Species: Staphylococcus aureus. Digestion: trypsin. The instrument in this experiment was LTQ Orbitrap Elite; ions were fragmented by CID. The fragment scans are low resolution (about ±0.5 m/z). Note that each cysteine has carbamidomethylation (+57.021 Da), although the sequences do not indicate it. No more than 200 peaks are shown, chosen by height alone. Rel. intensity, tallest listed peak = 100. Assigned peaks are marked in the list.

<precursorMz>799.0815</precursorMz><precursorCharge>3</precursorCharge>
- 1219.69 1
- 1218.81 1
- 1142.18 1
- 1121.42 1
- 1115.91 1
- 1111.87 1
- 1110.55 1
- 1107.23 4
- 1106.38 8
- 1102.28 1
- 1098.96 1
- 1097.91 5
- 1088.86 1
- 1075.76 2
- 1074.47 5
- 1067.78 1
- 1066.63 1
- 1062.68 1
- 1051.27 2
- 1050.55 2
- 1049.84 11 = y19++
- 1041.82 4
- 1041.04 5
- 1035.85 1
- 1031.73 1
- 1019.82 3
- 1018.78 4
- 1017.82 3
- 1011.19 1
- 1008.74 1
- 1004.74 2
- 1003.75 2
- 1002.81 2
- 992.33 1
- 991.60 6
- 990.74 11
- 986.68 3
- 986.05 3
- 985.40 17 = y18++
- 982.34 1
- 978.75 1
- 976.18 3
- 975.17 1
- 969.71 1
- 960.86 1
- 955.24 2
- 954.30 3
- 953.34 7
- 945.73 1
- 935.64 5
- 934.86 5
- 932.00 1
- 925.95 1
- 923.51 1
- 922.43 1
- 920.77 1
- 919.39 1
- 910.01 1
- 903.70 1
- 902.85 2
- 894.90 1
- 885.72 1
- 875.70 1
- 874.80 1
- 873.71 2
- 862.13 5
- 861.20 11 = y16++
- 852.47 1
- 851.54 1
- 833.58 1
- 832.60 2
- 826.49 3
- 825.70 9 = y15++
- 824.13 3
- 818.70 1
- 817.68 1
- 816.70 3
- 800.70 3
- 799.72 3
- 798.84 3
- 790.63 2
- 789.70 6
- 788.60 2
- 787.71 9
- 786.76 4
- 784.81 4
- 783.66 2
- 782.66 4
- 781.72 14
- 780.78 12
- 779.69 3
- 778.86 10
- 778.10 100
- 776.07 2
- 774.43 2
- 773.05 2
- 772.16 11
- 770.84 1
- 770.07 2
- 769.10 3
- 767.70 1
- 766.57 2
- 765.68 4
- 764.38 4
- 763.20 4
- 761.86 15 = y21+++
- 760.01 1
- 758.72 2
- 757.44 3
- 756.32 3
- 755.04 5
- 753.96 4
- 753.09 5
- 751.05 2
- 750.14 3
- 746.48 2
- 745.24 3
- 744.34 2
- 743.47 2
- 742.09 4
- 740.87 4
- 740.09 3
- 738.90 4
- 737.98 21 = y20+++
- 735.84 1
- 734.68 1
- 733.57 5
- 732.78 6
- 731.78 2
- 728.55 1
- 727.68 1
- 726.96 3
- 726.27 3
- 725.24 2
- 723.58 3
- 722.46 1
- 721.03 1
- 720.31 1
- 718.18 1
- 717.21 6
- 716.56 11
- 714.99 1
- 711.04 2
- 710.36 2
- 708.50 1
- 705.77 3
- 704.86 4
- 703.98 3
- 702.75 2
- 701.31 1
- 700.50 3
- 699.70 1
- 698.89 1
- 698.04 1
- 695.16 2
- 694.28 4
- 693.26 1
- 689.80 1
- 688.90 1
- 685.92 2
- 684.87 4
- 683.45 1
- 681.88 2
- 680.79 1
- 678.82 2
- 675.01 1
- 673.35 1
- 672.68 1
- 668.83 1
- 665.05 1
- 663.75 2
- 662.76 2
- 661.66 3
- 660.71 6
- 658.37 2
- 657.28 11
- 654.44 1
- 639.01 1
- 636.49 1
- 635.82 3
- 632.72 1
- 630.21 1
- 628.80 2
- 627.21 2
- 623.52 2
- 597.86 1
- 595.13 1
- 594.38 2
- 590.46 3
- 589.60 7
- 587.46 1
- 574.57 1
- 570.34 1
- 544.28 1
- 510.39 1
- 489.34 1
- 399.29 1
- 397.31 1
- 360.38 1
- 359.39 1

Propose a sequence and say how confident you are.
IALETM[+15.9949]AGKGTEIGRSFEELAR [high]